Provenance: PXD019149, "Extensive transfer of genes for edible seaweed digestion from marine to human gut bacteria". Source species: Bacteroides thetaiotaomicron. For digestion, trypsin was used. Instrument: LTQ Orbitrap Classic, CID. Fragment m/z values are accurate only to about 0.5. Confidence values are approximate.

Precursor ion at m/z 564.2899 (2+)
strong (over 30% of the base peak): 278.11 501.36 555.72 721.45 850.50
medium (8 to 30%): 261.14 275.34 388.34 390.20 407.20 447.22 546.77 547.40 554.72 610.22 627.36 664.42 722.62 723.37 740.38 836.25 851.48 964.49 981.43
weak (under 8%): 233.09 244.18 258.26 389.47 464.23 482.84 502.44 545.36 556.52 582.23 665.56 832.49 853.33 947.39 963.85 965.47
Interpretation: YNEGYIIQK
Est. probability: 0.99
Could also be: none found
Formula: C52H78N12O16
Error: -0.6 ppm
Matched intensity: 85%
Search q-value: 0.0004
Neutral mass: 1126.565 Da
Residues whose order the peaks leave open: none
Explained peaks: 258.26 -> y2-NH3; 261.14 -> b2-NH3; 275.34 -> y2; 278.11 -> b2; 388.34 -> y3; 389.47 -> y3 isotope; 390.20 -> b3-NH3; 407.20 -> b3; 447.22 -> b4-NH3; 464.23 -> b4; 482.84 -> y8²⁺; 501.36 -> y4; 502.44 -> y4 isotope; 555.72 -> precursor-H2O²⁺; 610.22 -> b5-NH3; 627.36 -> b5; 664.42 -> y5; 665.56 -> y5 isotope; 721.45 -> y6; 722.62 -> y6 isotope; 740.38 -> b6; 832.49 -> y7-H2O; 850.50 -> y7; 851.48 -> y7 isotope; 853.33 -> b7; 964.49 -> y8; 965.47 -> y8 isotope; 981.43 -> b8